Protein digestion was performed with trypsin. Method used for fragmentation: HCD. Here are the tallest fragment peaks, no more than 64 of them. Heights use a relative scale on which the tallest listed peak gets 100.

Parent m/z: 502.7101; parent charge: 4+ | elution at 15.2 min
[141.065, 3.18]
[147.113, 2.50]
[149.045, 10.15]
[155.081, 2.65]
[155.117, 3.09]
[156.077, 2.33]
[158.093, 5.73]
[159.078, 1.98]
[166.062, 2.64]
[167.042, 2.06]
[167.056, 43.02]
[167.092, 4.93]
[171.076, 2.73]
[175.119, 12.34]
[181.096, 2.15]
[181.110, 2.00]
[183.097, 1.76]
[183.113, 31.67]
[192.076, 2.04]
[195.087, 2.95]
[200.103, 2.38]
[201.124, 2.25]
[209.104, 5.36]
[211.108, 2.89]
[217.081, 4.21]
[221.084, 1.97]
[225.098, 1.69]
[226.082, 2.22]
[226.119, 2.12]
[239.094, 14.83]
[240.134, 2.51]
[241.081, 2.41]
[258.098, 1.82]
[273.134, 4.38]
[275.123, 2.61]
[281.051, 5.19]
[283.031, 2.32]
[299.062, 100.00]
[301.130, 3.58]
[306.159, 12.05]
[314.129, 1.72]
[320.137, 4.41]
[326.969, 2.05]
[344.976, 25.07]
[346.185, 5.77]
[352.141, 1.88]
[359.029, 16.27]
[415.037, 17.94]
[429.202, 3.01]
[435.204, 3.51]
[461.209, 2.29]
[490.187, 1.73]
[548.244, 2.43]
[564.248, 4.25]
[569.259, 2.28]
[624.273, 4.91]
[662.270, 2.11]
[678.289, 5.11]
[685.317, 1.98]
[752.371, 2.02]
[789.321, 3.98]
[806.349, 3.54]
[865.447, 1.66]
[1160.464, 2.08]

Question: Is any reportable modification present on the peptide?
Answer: The answer is yes: cyclisation to pyroglutamate on the N-terminus and carbamidomethylation on C8.

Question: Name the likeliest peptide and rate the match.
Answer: (-17.03)-QVEAHHYC(+57.02)GHQNEEMR
Estimated confidence: 99%

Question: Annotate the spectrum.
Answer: 158.093 y1-NH3; 175.119 y1; 183.113 a2; 211.108 b2; 306.159 y2; 435.204 y3; 548.244 b5; 564.248 y4; 662.270 y10++; 678.289 y5; 685.317 b6; 789.321 y6-NH3; 806.349 y6; 1160.464 y9

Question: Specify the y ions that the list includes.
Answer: y1, y2, y3, y4, y5, y6, y9 and y10.

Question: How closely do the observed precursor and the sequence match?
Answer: m/z (calc) = 502.7101; error = +0.1 ppm.

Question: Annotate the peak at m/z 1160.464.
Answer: Identity of m/z 1160.464: y9 - the last 9 residues (CGHQNEEMR), charge 1+.